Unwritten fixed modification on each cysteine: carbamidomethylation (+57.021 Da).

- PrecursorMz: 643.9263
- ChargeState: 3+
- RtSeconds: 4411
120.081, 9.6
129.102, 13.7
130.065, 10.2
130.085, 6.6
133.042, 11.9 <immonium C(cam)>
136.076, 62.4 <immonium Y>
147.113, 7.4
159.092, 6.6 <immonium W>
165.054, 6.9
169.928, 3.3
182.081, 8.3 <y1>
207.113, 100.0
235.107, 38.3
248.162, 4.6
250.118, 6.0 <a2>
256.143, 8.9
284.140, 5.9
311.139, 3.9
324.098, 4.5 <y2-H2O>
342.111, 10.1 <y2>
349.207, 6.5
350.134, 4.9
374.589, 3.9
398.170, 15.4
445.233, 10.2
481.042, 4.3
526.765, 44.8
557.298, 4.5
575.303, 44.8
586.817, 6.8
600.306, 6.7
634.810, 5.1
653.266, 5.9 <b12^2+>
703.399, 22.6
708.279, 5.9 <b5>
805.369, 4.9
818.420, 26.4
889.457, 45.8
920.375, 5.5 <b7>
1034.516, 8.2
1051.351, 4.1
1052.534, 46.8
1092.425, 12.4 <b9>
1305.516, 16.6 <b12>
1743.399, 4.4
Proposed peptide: NYCRNPDGDVGGPWCY 0.90
PTMs: only the fixed ones
Formula: C82H112N24O27S2
Calculated monoisotopic mass: 1928.7570 Da
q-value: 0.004
From protein: Plasminogen (PLG, P00747)
Precursor neutral mass: 1928.757 Da
Cleavage: one end was not made by the enzyme
Order not fixed by the main ion series: N1-N5, P6-D7, G8-D9, V10-G12, P13-W14

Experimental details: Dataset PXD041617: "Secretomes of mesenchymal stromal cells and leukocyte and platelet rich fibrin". Sample origin: Homo sapiens. Digestion of the proteins employed trypsin. Acquired on LTQ Orbitrap Elite with HCD.